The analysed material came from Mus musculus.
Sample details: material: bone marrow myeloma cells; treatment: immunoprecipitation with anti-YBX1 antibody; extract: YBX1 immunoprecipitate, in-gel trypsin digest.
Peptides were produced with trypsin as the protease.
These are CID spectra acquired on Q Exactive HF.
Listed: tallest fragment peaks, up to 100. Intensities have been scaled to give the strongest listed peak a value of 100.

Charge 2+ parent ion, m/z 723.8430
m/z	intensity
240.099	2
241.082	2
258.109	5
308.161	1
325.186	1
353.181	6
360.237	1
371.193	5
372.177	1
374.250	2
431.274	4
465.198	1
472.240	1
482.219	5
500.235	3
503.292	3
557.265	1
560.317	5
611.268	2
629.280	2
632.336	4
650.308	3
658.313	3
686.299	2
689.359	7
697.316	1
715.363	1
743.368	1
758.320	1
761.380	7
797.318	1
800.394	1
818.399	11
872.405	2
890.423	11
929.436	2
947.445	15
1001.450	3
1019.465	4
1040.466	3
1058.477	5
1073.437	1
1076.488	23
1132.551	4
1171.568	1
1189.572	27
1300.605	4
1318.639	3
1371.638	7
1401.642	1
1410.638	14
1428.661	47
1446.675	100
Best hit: EQLEEEEEAK[Carbamidomethyl]R
Match probability: 65%
Measured neutral mass: 1445.671 Da
Identified fragments:
1446.675: precursor
1189.572: y9
1076.488: y8
947.445: y7
818.399: y6
689.359: y5
353.181: b3-H2O
560.317: y4
1058.477: y8-H2O
371.193: b3
258.109: b2
1300.605: y10-NH3
431.274: y3
500.235: b4
650.308: y10-H2O++
929.436: y7-H2O
629.280: b5
241.082: b2-NH3
611.268: b5-H2O
240.099: b2-H2O
800.394: y6-H2O
360.237: y2
758.320: b6
372.177: internal-LEE
1171.568: y9-H2O
472.240: a4